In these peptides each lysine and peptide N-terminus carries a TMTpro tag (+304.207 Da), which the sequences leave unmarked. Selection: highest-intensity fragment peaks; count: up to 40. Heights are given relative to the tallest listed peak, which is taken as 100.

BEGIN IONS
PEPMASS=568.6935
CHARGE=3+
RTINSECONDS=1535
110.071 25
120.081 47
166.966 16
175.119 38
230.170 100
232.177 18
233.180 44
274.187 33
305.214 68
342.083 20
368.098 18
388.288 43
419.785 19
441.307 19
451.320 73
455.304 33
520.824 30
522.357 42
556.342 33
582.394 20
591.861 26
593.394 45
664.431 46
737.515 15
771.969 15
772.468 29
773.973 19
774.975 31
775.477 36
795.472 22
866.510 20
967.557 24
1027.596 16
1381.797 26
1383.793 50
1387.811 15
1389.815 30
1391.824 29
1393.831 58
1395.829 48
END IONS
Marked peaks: 451.32: y1 | 522.36: y2 | 593.39: y3 | 664.43: y4 | 795.47: y5 | 866.51: y6 | 967.56: y7 | 737.52: b1 | 419.79: b2++ | 455.30: b3++ | 520.82: b4++ | 556.34: b5++ | 591.86: b6++ | 305.21: intact tag
Match: KTAMAAAK
Confidence in the match: 0.99
Other possibilities: none close
Formula: C57[13C]21H137N13[15N]6O19S
Theoretical neutral mass: 1703.0585 Da
Precursor error: +0.1 ppm
Intensity explained: 37%
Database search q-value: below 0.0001
Protein: Large ribosomal subunit protein eL24 (RPL24, P83731)
Species: Homo sapiens
Measured neutral mass: 1703.059 Da

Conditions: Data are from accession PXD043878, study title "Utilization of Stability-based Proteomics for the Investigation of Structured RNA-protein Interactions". organism=Homo sapiens. Sample details: strain: LNCaP; material: nuclear lysate. Digested with trypsin. Run on Orbitrap Exploris 480, fragmented with HCD.